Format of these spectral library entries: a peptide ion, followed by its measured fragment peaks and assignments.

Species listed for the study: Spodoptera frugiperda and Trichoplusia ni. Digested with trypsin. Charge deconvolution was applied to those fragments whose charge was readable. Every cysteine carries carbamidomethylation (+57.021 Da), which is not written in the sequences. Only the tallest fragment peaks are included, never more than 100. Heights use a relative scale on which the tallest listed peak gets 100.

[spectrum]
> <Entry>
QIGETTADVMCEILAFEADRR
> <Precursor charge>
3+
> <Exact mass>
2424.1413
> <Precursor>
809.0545
- 110.072 | 5
- 112.087 | 2 imm. R-NH3
- 120.081 | 12 imm. F
- 129.066 | 14
- 129.103 | 4
- 130.050 | 2
- 130.086 | 3
- 133.043 | 4 imm. C(cam)
- 136.075 | 5
- 141.066 | 3
- 147.113 | 4
- 158.093 | 2 y1-NH3
- 159.077 | 4 int(GE-CO)
- 166.114 | 17 y2++
- 169.133 | 7
- 170.045 | 6
- 171.113 | 3 int(IG)
- 175.119 | 26 y1
- 183.149 | 3
- 185.092 | 6 int(TT-H2O)
- 187.071 | 28 int(GE)
- 187.108 | 2
- 187.144 | 8
- 196.144 | 31
- 197.129 | 29
- 201.124 | 2
- 203.103 | 3 int(TT)
- 211.145 | 2
- 213.087 | 4
- 214.155 | 46 a2
- 215.139 | 4
- 224.139 | 10 b2-H2O
- 225.123 | 8 b2-NH3
- 234.124 | 2
- 242.150 | 9 b2
- 270.108 | 7 int(GET-H2O)
- 281.161 | 2 b3-H2O
- 282.143 | 3 b3-NH3
- 286.141 | 3 int(ADV)
- 288.118 | 9 int(GET)
- 290.081 | 4 int(CE)
- 299.172 | 2 b3
- 300.155 | 2 int(IGE)
- 313.210 | 4 y2-H2O
- 314.195 | 2 y2-NH3
- 331.220 | 31 y2
- 353.148 | 2
- 371.157 | 2
- 382.208 | 2
- 383.193 | 2
- 387.191 | 3
- 389.167 | 3 int(GETT)
- 403.166 | 2 int(CEI)
- 410.205 | 4 b4-H2O
- 411.187 | 2 b4-NH3
- 421.123 | 2 int(MCE)
- 489.260 | 2 y8++
- 499.276 | 2 y4-H2O
- 512.237 | 2 b5-NH3
- 517.286 | 3 y4
- 577.265 | 2
- 595.272 | 3
- 629.305 | 4 y5-NH3
- 637.297 | 5
- 708.334 | 6
- 774.301 | 2
- 776.370 | 5 y6-NH3
- 789.428 | 8
- 798.362 | 4 b8-H2O
- 804.389 | 3
- 821.415 | 6
- 847.406 | 7 y7-NH3
- 864.426 | 4 y7
- 897.433 | 2 b9-H2O
- 917.484 | 2
- 960.485 | 8 y8-NH3
- 972.477 | 7
- 977.498 | 3
- 1001.491 | 2
- 1055.504 | 2
- 1071.545 | 3
- 1073.575 | 3 y9-NH3
- 1090.601 | 4 y9
- 1202.594 | 5
- 1362.649 | 5 y11-NH3
- 1379.671 | 8 y11
- 1493.683 | 2 y12-NH3
- 1510.718 | 17 y12
- 1609.780 | 63 y13
- 1724.806 | 27 y14
- 1795.845 | 41 y15
- 1896.891 | 41 y16
- 1979.934 | 4
- 1997.939 | 52 y17
- 2126.999 | 6 y18
- 2165.987 | 9 y19-H2O
- 2184.003 | 100 y19
- 2297.121 | 5
- 2389.125 | 5
- 2407.136 | 25
Match confidence: secure, 99%

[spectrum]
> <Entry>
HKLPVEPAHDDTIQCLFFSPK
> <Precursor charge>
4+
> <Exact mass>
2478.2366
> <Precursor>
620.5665
- 110.071 | 70 imm. H
- 115.087 | 7
- 120.081 | 100 imm. F
- 129.066 | 9
- 129.102 | 45 y1-H2O
- 130.086 | 15 y1-NH3
- 133.043 | 18 imm. C(cam)
- 136.076 | 24
- 145.097 | 6
- 147.113 | 34 y1
- 169.133 | 7
- 171.113 | 8
- 173.092 | 6
- 173.128 | 7
- 175.119 | 24
- 183.149 | 8
- 185.165 | 22
- 197.129 | 7
- 198.123 | 6
- 199.180 | 6
- 201.123 | 10
- 204.134 | 10
- 213.159 | 16
- 215.139 | 6
- 225.098 | 9
- 226.118 | 62
- 226.152 | 10
- 242.150 | 6
- 244.165 | 44 y2
- 246.127 | 6
- 248.152 | 10 b2-H2O
- 266.161 | 26 b2
- 272.172 | 9
- 274.122 | 7
- 286.138 | 7
- 301.152 | 8
- 319.162 | 10
- 326.168 | 6 int(PVE)
- 331.197 | 30 y3
- 361.234 | 16 b3-H2O
- 373.186 | 45
- 379.245 | 19 b3
- 385.154 | 9
- 395.228 | 62
- 413.875 | 11 b11+++
- 421.187 | 8 int(CLF)
- 451.200 | 9
- 456.223 | 12
- 474.235 | 21
- 478.266 | 16 y4
- 492.244 | 6
- 500.283 | 13
- 506.260 | 6
- 523.292 | 15
- 541.346 | 10
- 547.370 | 12
- 564.281 | 24
- 585.304 | 12
- 602.329 | 21
- 625.333 | 24 y5
- 626.268 | 9
- 626.348 | 16
- 676.414 | 6 a6
- 677.363 | 9
- 683.288 | 8
- 692.411 | 12
- 700.402 | 18
- 704.413 | 10 b6
- 731.363 | 12
- 738.421 | 17 y6
- 752.311 | 8
- 764.400 | 18
- 774.332 | 6
- 801.448 | 16
- 824.454 | 6
- 825.451 | 13
- 827.338 | 10
- 845.358 | 26
- 865.444 | 15
- 898.446 | 22 y7
- 916.412 | 12
- 938.536 | 11
- 944.410 | 7
- 1007.498 | 7
- 1009.550 | 10 b9
- 1026.499 | 7 y8
- 1029.498 | 18
- 1035.528 | 7
- 1057.493 | 6
- 1075.501 | 6
- 1125.549 | 6
- 1220.635 | 8
- 1296.649 | 8
- 1322.644 | 44 b12-H2O
- 1340.656 | 42 b12
- 1411.684 | 7
- 1425.753 | 10 a13
- 1435.729 | 11 b13-H2O
- 1453.740 | 17 b13
- 1581.802 | 11 b14
Match confidence: secure, 99%

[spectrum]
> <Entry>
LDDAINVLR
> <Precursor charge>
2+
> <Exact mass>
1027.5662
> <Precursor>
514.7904
- 110.072 | 8
- 112.087 | 2 imm. R-NH3
- 115.087 | 2
- 116.071 | 1
- 119.049 | 1
- 120.081 | 45
- 129.066 | 2
- 129.102 | 12
- 130.086 | 9
- 132.081 | 1
- 136.076 | 15
- 143.118 | 4
- 147.113 | 16
- 157.134 | 6
- 158.094 | 5 y1-NH3
- 159.077 | 2
- 160.112 | 2
- 173.129 | 4
- 175.119 | 27 y1
- 176.107 | 7
- 177.102 | 7
- 183.113 | 16
- 183.149 | 5
- 185.129 | 1
- 185.165 | 2
- 186.091 | 1
- 186.123 | 2
- 187.072 | 2
- 196.145 | 2
- 197.128 | 5
- 201.123 | 20 a2
- 203.118 | 3
- 211.144 | 2
- 213.160 | 2
- 214.119 | 3
- 214.154 | 1
- 215.139 | 7
- 216.098 | 4
- 217.098 | 2
- 221.128 | 100
- 225.123 | 2
- 226.082 | 3
- 226.117 | 3
- 228.134 | 5
- 229.118 | 15 b2
- 231.061 | 3
- 233.129 | 1
- 233.164 | 3
- 240.134 | 3
- 243.134 | 4
- 244.093 | 20
- 249.123 | 9
- 258.145 | 10
- 271.177 | 7 y2-NH3
- 276.155 | 10
- 277.118 | 5
- 288.203 | 6 y2
- 302.098 | 7 int(DDA)
- 327.202 | 3 int(INV)
- 329.181 | 2
- 340.149 | 3
- 344.145 | 17 b3
- 357.177 | 20
- 369.176 | 5
- 387.190 | 3 a4
- 387.270 | 4 y3
- 390.202 | 2
- 391.161 | 3
- 397.169 | 2 b4-H2O
- 414.198 | 2 int(DAIN)
- 415.182 | 4 b4
- 416.229 | 3
- 423.224 | 19
- 448.220 | 3
- 459.223 | 3
- 484.286 | 5 y4-NH3
- 487.219 | 2
- 501.314 | 30 y4
- 504.246 | 3
- 536.308 | 9
- 577.346 | 2
- 614.398 | 23 y5
- 628.294 | 1
- 647.339 | 2
- 654.294 | 5
- 665.349 | 5
- 673.329 | 8
- 685.435 | 28 y6
- 762.367 | 5
- 767.385 | 3
- 770.306 | 2
- 779.393 | 20
- 783.441 | 2 y7-NH3
- 800.462 | 43 y7
- 897.482 | 2 y8-H2O
- 898.469 | 2 y8-NH3
- 915.488 | 34 y8
- 926.464 | 3
- 1431.764 | 2
- 1544.843 | 2
Match confidence: secure, 99%

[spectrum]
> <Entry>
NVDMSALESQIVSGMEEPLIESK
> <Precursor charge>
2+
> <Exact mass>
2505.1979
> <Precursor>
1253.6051
- 116.070 | 2
- 120.081 | 11
- 129.102 | 13 y1-H2O
- 130.086 | 4 y1-NH3
- 136.076 | 4
- 141.103 | 3
- 147.113 | 15 y1
- 159.092 | 9
- 168.735 | 2
- 169.098 | 3
- 174.055 | 2
- 175.119 | 19
- 183.056 | 5
- 183.149 | 19 int(PL-CO)
- 186.123 | 21 a2
- 211.144 | 29 int(PL)
- 212.105 | 2
- 213.088 | 2
- 214.119 | 29 b2
- 216.134 | 3 y2-H2O
- 217.084 | 2 int(ES)
- 219.080 | 4 int(MS)
- 227.102 | 2 int(EP)
- 228.134 | 3
- 234.145 | 29 y2
- 243.134 | 10 int(LE)
- 247.074 | 3 int(DM)
- 259.093 | 3 int(EE)
- 292.129 | 2
- 303.177 | 4
- 312.119 | 3 b3-NH3
- 312.157 | 2
- 316.095 | 4
- 324.229 | 4 int(PLI)
- 329.147 | 29 b3
- 329.182 | 6 int(SQI)
- 345.140 | 3 int(ESQ)
- 345.177 | 29 y3-H2O
- 352.188 | 17
- 355.162 | 3
- 363.188 | 26 y3
- 374.215 | 5
- 383.195 | 3
- 387.134 | 9
- 405.145 | 9 int(DMSA)
- 425.153 | 3
- 435.266 | 4
- 452.178 | 5
- 453.272 | 14 int(EPLI)
- 460.182 | 2 b4
- 465.274 | 3
- 469.207 | 9
- 476.274 | 15 y4
- 484.254 | 2
- 487.300 | 13
- 491.184 | 8
- 518.230 | 6
- 521.170 | 2
- 529.204 | 3 b5-H2O
- 534.185 | 3
- 540.304 | 4 int(PLIES)
- 547.217 | 3 b5
- 600.245 | 12 b6-H2O
- 601.233 | 5 b6-NH3
- 602.330 | 7
- 605.263 | 2
- 618.254 | 10 b6
- 647.267 | 8
- 685.307 | 2
- 686.410 | 100 y6
- 714.315 | 3 b7-NH3
- 717.350 | 5
- 731.340 | 4 b7
- 744.324 | 3
- 746.332 | 3
- 747.323 | 3
- 797.439 | 3 y7-H2O
- 815.454 | 10 y7
- 832.381 | 3
- 843.366 | 8 b8-NH3
- 857.407 | 3
- 860.385 | 3 b8
- 887.461 | 16
- 888.448 | 4 y16++
- 944.487 | 4 y8
- 945.477 | 3
- 1075.530 | 3 y9
- 1116.565 | 3
- 1132.556 | 11 y10
- 1217.594 | 4
- 1219.595 | 37 y11
- 1318.657 | 27 y12
- 1320.651 | 4
- 1377.630 | 4
- 1431.736 | 3 y13
- 1477.787 | 5
- 1506.669 | 3
- 1621.701 | 3
- 1646.833 | 3 y15
- 1775.862 | 3 y16
Match confidence: secure, 99%